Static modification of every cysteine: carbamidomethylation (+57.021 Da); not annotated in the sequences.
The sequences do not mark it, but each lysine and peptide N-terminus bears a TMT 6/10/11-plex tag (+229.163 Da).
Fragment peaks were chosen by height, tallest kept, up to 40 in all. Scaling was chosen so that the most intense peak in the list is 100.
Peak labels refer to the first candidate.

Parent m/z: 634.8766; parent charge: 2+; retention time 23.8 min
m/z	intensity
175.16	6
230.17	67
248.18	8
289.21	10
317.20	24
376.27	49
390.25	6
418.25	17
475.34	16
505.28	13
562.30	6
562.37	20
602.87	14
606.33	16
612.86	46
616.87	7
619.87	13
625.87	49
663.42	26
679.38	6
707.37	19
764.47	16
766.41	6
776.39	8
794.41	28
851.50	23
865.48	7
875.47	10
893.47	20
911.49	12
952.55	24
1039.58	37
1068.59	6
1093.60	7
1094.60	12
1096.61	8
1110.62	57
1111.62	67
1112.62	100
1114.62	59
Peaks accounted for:
376.27 y1
475.34 y2
562.37 y3
663.42 y4
764.47 y5
851.50 y6
952.55 y7
317.20 b1
418.25 b2
505.28 b3
606.33 b4
707.37 b5
794.41 b6
893.47 b7
776.39 b6-H2O
875.47 b7-H2O
289.21 a1
390.25 a2
679.38 a5
766.41 a6
865.48 a7
625.87 precursor-H2O++
230.17 tag ion
Suggested sequence: STSTTSVK, probability 99%
Modified residues: only the fixed ones
Molecular formula: C48[13C]8H99N11[15N]2O19
Theoretical neutral mass: 1267.7389 Da
Mass error: -0.2 ppm
Matched intensity: 51%
Backbone bonds with an ion: 7 of 7
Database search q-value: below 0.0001
From protein: Microtubule-associated protein (MAP4, A0ABI8AQJ9)
Location: 1970-1977
Species: Felis catus
Measured neutral mass: 1267.739 Da
Order not shown by the fragments: none

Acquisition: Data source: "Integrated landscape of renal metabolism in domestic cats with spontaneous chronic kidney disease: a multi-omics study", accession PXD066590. Organism of origin: Felis catus. Sample details: material: kidney cortex. Cleavage enzyme: trypsin. Note that the instrument was Orbitrap Fusion Lumos.